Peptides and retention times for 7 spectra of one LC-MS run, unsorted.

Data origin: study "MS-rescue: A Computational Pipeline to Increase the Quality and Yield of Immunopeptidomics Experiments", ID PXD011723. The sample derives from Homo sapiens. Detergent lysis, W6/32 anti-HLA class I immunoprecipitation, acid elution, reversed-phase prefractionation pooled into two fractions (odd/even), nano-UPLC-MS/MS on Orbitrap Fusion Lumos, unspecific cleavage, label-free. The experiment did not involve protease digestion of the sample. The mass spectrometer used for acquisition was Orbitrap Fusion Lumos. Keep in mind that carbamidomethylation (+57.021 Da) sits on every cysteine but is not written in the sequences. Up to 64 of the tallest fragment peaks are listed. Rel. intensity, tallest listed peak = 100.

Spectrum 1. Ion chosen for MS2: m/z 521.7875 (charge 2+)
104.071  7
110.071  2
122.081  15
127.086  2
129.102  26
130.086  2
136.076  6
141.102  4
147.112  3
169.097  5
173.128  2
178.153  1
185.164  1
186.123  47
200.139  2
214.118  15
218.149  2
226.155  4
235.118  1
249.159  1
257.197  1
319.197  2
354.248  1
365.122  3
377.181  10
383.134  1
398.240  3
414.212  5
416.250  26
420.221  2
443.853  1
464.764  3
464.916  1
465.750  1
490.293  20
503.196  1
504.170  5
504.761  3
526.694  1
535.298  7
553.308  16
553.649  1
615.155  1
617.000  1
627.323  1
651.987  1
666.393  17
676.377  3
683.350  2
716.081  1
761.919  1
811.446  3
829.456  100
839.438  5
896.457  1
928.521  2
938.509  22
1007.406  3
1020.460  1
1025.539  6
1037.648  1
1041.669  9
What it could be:
#1 NVYIHPTAK (firm)
Labelled peaks: 110.071 (imm(H)), 129.102 (y1-H2O+), 130.086 (y1-NH3+), 136.076 (imm(Y)), 147.112 (y1+), 186.123 (a2+), 200.139 (y2-H2O+), 214.118 (b2+), 218.149 (y2+), 235.118 (int(HP)), 319.197 (y3+), 377.181 (b3+), 398.240 (y4-H2O+), 414.212 (int(YIH)), 416.250 (y4+), 464.764 (y8++), 535.298 (y5-H2O+), 553.308 (y5+), 627.323 (b5+), 666.393 (y6+), 811.446 (y7-H2O+), 829.456 (y7+), 896.457 (b8+), 928.521 (y8+)
Recorded at 30.3 min

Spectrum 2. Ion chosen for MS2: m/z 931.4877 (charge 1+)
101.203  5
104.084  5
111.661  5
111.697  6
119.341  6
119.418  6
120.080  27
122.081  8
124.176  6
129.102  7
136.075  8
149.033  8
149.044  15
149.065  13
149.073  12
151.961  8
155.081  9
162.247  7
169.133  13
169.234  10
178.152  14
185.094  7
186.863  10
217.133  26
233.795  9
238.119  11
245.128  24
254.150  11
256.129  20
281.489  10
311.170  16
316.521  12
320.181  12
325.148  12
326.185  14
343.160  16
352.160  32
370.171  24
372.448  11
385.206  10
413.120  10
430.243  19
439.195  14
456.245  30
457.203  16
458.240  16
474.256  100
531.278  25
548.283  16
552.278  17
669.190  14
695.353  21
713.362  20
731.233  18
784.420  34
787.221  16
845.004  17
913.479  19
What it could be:
#1 FPVGGPGTSL (firm)
Labelled peaks: 120.080 (imm(F)), 217.133 (a2+), 238.119 (int(PGT-H2O)), 245.128 (b2+), 254.150 (int(PVG)), 256.129 (int(PGT)), 311.170 (int(PVGG)), 320.181 (y3+), 343.160 (int(PGTS)), 430.243 (a5+), 456.245 (y5-H2O+), 458.240 (b5+), 474.256 (y5+), 531.278 (y6+), 695.353 (b8-H2O+), 713.362 (b8+), 784.420 (y9+), 913.479 (parent-H2O+)
Recorded at 73.0 min

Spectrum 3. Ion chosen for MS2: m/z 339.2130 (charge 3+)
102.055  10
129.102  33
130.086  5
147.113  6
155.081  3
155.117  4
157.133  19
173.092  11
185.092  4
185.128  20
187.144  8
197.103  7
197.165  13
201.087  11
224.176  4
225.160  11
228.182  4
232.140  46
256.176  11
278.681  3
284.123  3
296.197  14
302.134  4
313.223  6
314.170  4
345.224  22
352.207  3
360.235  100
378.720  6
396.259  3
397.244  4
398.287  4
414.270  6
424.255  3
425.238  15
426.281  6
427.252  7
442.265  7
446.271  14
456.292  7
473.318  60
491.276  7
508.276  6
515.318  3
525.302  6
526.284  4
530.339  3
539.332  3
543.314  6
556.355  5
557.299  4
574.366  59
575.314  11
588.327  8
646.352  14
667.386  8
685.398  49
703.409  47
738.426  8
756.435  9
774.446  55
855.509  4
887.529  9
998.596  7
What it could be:
#1 KLAETLGRK (firm)
Labelled peaks: 102.055 (imm(E)), 129.102 (y1-H2O+), 130.086 (y1-NH3+), 147.113 (y1+), 157.133 (int(LA-CO)), 173.092 (int(AE-CO)), 185.128 (int(LA)), 201.087 (int(AE)), 224.176 (b2-H2O+), 225.160 (b2-NH3+), 278.681 (y5-H2O++), 284.123 (int(AET-H2O)), 296.197 (b3-NH3+), 302.134 (int(AET)), 313.223 (b3+), 314.170 (int(LAE)), 352.207 (y6++), 360.235 (y3+), 378.720 (y7-H2O++), 414.270 (a4+), 424.255 (b4-H2O+), 425.238 (b4-NH3+), 442.265 (b4+), 456.292 (y4-NH3+), 473.318 (y4+), 515.318 (a5+), 525.302 (b5-H2O+), 526.284 (b5-NH3+), 543.314 (b5+), 556.355 (y5-H2O+), 574.366 (y5+), 685.398 (y6-H2O+), 703.409 (y6+), 756.435 (y7-H2O+), 774.446 (y7+), 887.529 (y8+)
Recorded at 25.9 min

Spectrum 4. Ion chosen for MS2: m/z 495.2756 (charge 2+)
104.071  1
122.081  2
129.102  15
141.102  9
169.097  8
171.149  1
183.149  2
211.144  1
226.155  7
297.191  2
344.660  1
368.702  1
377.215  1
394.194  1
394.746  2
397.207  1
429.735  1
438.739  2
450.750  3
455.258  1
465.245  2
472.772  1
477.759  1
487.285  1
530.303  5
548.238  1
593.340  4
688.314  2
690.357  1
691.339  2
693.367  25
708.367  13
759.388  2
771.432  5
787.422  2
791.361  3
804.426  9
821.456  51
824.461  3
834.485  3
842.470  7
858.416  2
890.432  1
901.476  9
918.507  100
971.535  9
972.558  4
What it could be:
#1 APIDKKGNF (firm)
Labelled peaks: 141.102 (a2+), 169.097 (b2+), 183.149 (int(PI-CO)), 211.144 (int(PI)), 397.207 (b4+), 450.750 (y8-H2O++), 465.245 (y4+), 593.340 (y5+), 690.357 (y6-H2O+), 691.339 (y6-NH3+), 708.367 (y6+), 804.426 (y7-NH3+), 821.456 (y7+), 824.461 (b8+), 901.476 (y8-NH3+), 918.507 (y8+)
Recorded at 29.2 min

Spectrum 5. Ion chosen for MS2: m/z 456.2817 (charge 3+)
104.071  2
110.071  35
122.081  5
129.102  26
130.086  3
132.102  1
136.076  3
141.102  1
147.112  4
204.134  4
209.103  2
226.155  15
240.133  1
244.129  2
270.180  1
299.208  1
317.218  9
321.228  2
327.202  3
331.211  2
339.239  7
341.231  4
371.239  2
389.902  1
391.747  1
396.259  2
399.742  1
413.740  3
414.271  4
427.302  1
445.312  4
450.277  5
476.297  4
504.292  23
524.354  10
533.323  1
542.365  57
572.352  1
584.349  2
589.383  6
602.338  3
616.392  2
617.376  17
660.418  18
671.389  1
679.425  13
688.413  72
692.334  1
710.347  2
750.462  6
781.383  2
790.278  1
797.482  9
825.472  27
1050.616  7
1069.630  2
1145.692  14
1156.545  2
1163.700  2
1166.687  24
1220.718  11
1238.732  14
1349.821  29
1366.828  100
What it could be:
#1 RLAYIAHPKLGK (firm)
Labelled peaks: 110.071 (imm(H)), 129.102 (y1-H2O+), 130.086 (y1-NH3+), 136.076 (imm(Y)), 147.112 (y1+), 204.134 (y2+), 209.103 (int(AH)), 226.155 (int(PK)), 299.208 (y3-H2O+), 317.218 (y3+), 339.239 (int(PKL)), 341.231 (b3+), 396.259 (int(PKLG)), 427.302 (y4-H2O+), 445.312 (y4+), 450.277 (parent-H2O+++), 476.297 (a4+), 504.292 (b4+), 542.365 (y5+), 589.383 (a5+), 617.376 (b5+), 660.418 (a6+), 671.389 (b6-NH3+), 679.425 (y6+), 688.413 (b6+), 750.462 (y7+), 797.482 (a7+), 825.472 (b7+), 1050.616 (b9+), 1145.692 (b10-H2O+), 1163.700 (b10+), 1220.718 (b11+), 1366.828 (parent+)
Recorded at 33.0 min

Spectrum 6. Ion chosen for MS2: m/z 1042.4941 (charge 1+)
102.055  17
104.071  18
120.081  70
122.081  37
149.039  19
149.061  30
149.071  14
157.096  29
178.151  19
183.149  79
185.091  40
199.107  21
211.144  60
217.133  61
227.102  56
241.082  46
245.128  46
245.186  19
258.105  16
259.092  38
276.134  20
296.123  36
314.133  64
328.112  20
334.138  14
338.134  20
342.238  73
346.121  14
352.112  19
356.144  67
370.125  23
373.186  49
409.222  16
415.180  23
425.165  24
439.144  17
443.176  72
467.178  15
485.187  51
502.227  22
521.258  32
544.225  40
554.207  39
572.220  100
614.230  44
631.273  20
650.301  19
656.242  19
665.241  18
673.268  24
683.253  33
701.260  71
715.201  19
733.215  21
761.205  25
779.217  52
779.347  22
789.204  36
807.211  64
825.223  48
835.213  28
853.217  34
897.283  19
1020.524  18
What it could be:
#1 SPEEEEPIL (firm)
Labelled peaks: 102.055 (imm(E)), 157.096 (a2+), 185.091 (b2+), 245.186 (y2+), 314.133 (b3+), 338.134 (int(PEE-H2O)), 342.238 (y3+), 356.144 (int(PEE)), 415.180 (a4+), 425.165 (b4-H2O+), 443.176 (b4+), 485.187 (int(PEEE)), 544.225 (a5+), 554.207 (b5-H2O+), 572.220 (b5+), 614.230 (int(PEEEE)), 673.268 (a6+), 683.253 (b6-H2O+), 701.260 (b6+)
Recorded at 67.3 min

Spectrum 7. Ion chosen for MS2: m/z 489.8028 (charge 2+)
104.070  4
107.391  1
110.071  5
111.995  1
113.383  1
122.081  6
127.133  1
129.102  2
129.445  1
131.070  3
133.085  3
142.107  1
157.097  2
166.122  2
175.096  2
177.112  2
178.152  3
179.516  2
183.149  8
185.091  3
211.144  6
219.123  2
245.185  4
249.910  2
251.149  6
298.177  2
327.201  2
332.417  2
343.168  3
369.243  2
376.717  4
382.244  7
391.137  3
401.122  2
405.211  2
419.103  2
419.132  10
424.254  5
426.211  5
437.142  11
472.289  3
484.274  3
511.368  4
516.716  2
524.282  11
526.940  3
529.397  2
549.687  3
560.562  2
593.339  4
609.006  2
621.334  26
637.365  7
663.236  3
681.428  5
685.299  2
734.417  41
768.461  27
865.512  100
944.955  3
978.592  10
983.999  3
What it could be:
#1 LPSSVLHII (firm)
Labelled peaks: 110.071 (imm(H)), 157.097 (int(PS-CO)), 183.149 (a2+), 185.091 (int(PS)), 211.144 (b2+), 245.185 (y2+), 251.149 (int(LH)), 298.177 (b3+), 382.244 (y3+), 424.254 (b8++), 484.274 (b5+), 621.334 (int(PSSVLH)), 681.428 (y6+), 734.417 (b7+), 768.461 (y7+), 865.512 (y8+), 978.592 (parent+)
Recorded at 75.0 min